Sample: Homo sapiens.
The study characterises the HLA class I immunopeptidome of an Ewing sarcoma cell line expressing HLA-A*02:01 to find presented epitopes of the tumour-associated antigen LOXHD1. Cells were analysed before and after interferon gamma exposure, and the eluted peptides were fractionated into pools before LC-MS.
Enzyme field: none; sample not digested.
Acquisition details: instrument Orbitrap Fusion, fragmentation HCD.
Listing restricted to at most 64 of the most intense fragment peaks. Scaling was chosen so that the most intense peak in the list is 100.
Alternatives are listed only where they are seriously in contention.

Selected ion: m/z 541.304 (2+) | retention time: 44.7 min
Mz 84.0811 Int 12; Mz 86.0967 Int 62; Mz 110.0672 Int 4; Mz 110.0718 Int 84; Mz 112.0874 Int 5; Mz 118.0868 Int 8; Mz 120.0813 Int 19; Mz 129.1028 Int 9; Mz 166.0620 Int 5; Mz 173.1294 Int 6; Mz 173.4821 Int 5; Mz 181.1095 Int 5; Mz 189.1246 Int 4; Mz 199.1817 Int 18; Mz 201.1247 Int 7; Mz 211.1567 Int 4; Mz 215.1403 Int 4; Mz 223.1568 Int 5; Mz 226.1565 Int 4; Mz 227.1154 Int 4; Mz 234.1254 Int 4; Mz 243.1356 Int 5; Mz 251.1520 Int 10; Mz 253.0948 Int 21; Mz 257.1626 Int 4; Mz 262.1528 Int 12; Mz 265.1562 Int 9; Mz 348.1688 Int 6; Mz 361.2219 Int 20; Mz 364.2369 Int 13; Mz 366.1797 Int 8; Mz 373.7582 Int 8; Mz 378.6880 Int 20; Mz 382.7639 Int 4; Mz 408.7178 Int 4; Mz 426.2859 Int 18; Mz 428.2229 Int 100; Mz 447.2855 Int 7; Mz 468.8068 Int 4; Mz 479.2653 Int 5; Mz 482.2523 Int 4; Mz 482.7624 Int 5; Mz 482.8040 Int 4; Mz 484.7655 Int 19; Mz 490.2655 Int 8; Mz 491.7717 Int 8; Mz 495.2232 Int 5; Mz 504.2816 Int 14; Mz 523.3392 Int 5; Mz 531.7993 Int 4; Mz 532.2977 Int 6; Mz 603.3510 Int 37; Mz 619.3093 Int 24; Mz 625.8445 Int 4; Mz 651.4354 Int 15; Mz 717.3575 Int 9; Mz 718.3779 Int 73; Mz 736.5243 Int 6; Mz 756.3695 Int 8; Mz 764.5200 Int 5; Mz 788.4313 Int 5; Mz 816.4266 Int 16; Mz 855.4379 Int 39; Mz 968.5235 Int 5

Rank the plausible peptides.
ILHDLESRV
Confidence in the match: very strong, 99%

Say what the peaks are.
86.10 immonium L/I, 110.07 immonium H, 112.09 immonium R-NH3, 118.09 y1, 199.18 a2, 215.14 int LE-CO, 223.16 int LH-CO, 243.14 int LE, 251.15 int LH, 253.09 int HD, 257.16 y2-NH3, 361.22 y3, 364.24 b3, 366.18 int LHD, 428.22 y7^2+, 479.27 b4, 482.76 b8^2+, 484.77 y8^2+, 490.27 y4, 495.22 int HDLE, 532.30 precursor-H2O^2+, 603.35 y5, 718.38 y6, 855.44 y7, 968.52 y8
Probably co-isolated: RVLGPKIEAV [z=2] - 189.12 y2, 426.29 b4, 523.34 b5, 651.44 b6, 764.52 b7